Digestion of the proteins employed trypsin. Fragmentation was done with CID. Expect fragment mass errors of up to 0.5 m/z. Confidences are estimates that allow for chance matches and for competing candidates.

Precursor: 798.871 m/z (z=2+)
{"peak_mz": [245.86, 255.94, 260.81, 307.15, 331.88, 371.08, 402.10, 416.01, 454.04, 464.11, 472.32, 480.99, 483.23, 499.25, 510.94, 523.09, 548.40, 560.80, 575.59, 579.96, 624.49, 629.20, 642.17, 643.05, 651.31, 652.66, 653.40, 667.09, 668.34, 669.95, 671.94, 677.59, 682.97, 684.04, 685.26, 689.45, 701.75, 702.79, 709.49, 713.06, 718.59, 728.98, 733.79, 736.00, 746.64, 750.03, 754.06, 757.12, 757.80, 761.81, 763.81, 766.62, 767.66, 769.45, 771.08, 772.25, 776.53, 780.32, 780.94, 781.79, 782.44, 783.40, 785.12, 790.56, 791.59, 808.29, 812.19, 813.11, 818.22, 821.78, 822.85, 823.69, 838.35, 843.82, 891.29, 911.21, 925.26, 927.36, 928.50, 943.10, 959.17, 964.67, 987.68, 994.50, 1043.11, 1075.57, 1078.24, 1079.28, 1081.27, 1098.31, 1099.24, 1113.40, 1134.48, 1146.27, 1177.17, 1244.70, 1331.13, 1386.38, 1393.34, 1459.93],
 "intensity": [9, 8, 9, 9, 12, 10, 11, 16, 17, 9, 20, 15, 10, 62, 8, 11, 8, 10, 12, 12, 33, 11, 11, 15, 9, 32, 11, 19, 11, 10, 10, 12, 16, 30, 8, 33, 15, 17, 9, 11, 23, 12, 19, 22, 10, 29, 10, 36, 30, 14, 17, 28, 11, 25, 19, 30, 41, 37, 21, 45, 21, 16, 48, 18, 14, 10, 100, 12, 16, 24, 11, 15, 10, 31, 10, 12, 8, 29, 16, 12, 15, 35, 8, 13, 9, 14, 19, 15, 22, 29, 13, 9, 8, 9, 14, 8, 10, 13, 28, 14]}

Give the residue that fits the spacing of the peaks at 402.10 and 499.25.
The gap amounts to 97.15; the matching residue is proline (P) at residue mass 97.05.

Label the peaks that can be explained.
- y4, 402.10
- b4, 454.04
- y5, 499.25
- a6, 642.17
- b7, 785.12
- y8, 812.19
- y8 iso1, 813.11
- y9, 927.36
- y9 iso1, 928.50
- b10-NH3, 1081.27
- b10, 1098.31
- b10 iso1, 1099.24

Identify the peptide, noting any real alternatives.
HSQTTDDPLCPPGTK
Probability correct: 99%

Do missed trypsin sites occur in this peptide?
No site was missed.

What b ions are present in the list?
b4, b7 and b10.